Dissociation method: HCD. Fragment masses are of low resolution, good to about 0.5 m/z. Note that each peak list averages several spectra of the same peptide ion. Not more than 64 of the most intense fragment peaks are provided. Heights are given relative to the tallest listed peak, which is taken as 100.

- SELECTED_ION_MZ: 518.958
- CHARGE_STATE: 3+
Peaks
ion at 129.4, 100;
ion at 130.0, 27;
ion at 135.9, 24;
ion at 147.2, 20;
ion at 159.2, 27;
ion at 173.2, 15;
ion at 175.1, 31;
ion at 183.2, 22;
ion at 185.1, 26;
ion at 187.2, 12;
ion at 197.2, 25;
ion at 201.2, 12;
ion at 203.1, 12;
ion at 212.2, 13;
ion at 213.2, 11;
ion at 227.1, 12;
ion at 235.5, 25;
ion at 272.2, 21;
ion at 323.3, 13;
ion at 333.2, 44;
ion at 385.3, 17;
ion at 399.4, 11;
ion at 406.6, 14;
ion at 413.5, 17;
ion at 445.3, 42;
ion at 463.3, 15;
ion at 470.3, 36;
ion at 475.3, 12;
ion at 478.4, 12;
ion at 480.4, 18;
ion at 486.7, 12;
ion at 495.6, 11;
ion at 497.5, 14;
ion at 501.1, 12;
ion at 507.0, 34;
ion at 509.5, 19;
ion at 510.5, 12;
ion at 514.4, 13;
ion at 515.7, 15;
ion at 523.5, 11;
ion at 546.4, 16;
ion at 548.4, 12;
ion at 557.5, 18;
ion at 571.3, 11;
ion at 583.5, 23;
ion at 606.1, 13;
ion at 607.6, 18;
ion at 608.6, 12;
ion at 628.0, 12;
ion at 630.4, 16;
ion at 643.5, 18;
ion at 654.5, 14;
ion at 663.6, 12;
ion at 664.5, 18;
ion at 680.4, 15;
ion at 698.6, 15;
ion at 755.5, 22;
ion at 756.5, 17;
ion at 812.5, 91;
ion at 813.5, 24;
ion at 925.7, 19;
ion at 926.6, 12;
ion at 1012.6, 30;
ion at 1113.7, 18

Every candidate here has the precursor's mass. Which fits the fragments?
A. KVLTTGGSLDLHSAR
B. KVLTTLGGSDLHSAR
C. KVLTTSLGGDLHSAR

C fits best. Matched b and y ion counts: 16 for A, 15 for B and 20 for C.

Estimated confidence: 99%
Annotation: 175.1 (y1); 333.2 (y3); 463.3 (y9++); 470.3 (y4); 507.0 (y10++); 557.5 (y11++); 583.5 (y5); 630.4 (b6); 664.5 (y13++); 680.4 (y6-H2O); 698.6 (y6); 755.5 (y7); 812.5 (y8); 813.5 (y8 isotope); 925.7 (y9); 926.6 (y9 isotope); 1012.6 (y10); 1113.7 (y11)